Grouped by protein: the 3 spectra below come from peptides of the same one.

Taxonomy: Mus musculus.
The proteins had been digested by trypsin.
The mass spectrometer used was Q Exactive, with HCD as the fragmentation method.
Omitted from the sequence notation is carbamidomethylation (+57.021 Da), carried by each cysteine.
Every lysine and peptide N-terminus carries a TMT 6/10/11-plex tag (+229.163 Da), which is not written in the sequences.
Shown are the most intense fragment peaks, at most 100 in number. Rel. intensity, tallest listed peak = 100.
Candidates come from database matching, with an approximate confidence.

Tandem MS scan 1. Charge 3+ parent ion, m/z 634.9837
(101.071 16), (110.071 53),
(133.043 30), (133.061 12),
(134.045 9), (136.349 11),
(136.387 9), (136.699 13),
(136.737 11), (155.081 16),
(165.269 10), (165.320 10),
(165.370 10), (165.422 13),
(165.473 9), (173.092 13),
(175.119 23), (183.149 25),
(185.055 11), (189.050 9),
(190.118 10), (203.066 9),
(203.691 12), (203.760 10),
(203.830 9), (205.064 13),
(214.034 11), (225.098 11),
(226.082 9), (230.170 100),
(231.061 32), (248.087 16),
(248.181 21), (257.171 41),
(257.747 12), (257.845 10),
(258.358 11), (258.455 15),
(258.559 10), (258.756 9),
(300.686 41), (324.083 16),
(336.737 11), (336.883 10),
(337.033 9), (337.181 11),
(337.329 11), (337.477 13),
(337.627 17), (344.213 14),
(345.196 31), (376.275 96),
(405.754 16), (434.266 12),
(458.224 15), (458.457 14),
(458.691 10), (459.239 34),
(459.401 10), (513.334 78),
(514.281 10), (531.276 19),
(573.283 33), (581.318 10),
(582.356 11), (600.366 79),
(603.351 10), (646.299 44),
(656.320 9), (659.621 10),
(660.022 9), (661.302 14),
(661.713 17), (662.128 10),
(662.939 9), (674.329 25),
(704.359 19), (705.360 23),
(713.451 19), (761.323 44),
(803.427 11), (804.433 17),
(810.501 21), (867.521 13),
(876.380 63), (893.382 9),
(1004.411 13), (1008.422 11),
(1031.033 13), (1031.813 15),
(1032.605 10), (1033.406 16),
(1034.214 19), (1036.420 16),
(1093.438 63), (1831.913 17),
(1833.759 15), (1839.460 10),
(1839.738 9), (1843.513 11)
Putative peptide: NDNTSDCGPLSHK
How sure: 99%
Fragment ions: y(1) 376.275 | y(2) 513.334 | y(2)++ 257.171 | y(3) 600.366 | y(3)++ 300.686 | y(4) 713.451 | y(5) 810.501 | y(5)++ 405.754 | y(6) 867.521 | y(6)++ 434.266 | y(7)++ 514.281 | b(1) 344.213 | b(2) 459.239 | b(3) 573.283 | b(4) 674.329 | b(7) 1036.420 | b(8) 1093.438 | y(3)-H2O 582.356 | b(4)-H2O 656.320 | a(7) 1008.422 | imm H 110.071 | imm C(cam) 133.043 | intact tag 230.170

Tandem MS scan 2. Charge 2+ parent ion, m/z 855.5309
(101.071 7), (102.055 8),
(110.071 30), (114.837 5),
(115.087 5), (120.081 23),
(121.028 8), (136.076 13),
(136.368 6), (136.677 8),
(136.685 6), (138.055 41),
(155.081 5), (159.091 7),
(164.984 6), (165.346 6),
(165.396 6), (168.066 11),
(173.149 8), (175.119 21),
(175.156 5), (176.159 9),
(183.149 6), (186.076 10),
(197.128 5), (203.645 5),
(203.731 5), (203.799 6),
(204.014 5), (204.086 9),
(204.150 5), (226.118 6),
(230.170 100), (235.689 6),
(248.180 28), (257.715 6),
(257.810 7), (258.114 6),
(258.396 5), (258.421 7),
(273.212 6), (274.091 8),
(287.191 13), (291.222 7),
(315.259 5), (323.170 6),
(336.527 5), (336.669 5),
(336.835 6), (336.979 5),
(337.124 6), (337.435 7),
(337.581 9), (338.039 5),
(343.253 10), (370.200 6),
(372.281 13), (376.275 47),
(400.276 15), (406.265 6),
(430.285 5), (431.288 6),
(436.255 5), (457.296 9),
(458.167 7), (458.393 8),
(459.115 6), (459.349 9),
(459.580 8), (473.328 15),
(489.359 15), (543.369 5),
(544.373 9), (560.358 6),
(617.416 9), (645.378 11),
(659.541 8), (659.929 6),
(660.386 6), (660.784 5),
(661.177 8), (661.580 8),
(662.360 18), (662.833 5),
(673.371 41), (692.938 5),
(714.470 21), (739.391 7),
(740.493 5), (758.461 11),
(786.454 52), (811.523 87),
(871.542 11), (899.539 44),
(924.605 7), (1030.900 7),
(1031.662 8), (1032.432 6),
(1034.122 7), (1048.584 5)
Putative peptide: GLGSELLPPQLK
How sure: 99%
Fragment ions: y(1) 376.275 | y(2) 489.359 | y(3) 617.416 | y(4) 714.470 | y(5) 811.523 | y(6) 924.605 | b(1) 287.191 | b(2) 400.276 | b(3) 457.296 | b(5) 673.371 | b(6) 786.454 | b(7) 899.539 | a(2) 372.281 | a(5) 645.378 | a(6) 758.461 | a(7) 871.542 | internal-PPQ 323.170 | internal-LPPQ 436.255 | imm Q 101.071 | imm E 102.055 | intact tag 230.170

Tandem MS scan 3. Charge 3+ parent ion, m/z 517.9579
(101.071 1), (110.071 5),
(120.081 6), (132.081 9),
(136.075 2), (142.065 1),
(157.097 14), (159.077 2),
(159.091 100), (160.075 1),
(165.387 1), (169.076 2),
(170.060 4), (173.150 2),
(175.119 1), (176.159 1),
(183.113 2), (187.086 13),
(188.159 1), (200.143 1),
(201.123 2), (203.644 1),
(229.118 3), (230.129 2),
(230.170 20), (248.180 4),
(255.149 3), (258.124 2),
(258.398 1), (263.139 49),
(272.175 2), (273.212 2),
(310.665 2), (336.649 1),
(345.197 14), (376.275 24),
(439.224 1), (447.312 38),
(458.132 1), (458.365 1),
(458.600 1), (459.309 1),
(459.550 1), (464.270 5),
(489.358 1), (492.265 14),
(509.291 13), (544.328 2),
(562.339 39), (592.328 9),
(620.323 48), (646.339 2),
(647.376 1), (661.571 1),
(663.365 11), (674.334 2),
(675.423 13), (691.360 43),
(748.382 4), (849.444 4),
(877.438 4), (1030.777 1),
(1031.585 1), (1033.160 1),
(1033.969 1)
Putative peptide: DFQAWLDAK
How sure: 99%
Fragment ions: y(1) 376.275 | y(2) 447.312 | y(3) 562.339 | y(4) 675.423 | b(1) 345.197 | b(2) 492.265 | b(3) 620.323 | b(4) 691.360 | b(5) 877.438 | y(3)-H2O 544.328 | b(4)-NH3 674.334 | a(2) 464.270 | a(3) 592.328 | a(4) 663.365 | a(5) 849.444 | internal-LD-CO 201.123 | internal-LD 229.118 | internal-AW-CO 230.129 | internal-AW 258.124 | imm Q 101.071 | imm F 120.081 | imm W 159.091 | intact tag 230.170

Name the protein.
Dystonin (Dst, Q91ZU6).